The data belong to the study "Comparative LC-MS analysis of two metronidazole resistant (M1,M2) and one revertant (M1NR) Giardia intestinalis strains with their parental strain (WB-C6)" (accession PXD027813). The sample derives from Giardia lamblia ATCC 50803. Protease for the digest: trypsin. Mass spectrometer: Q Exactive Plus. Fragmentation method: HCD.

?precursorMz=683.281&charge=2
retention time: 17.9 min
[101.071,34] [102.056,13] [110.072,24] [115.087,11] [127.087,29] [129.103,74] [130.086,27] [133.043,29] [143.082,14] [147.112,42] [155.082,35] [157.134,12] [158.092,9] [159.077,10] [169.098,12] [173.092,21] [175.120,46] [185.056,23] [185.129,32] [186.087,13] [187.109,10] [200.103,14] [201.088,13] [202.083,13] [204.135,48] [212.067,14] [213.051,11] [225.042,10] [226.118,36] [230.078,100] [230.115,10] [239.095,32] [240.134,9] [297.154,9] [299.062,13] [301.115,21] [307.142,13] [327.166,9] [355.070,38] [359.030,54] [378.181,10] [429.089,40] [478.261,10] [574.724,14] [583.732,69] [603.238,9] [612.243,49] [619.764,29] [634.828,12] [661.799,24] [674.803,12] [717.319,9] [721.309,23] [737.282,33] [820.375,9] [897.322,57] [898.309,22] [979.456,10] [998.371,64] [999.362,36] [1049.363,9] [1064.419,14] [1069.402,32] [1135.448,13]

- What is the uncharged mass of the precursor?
  Neutral mass = 2 × (m/z − 1.00728) = 1364.547 Da.

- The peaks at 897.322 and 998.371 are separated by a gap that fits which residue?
  Spacing 101.049 -> threonine (T), residue mass 101.048.

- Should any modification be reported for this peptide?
  Yes, it has carbamidomethylation on C7 and carbamidomethylation on C10.

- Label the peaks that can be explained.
  m/z 583.732: y10(2+)
m/z 998.371: y8
m/z 897.322: y7
m/z 612.243: y11(2+)
m/z 175.120: y1
m/z 226.118: internal AGP
m/z 737.282: y6
m/z 1069.402: y9
m/z 133.043: imm. C(cam)
m/z 143.082: b2
m/z 200.103: b3
m/z 574.724: y10-H2O(2+)
m/z 115.087: a2
m/z 603.238: y11-H2O(2+)
m/z 327.166: internal GPAT
m/z 158.092: y1-NH3
m/z 297.154: b4

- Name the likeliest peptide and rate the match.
  AAGPATC(+57.02)TDC(+57.02)ADR (confidence 0.99)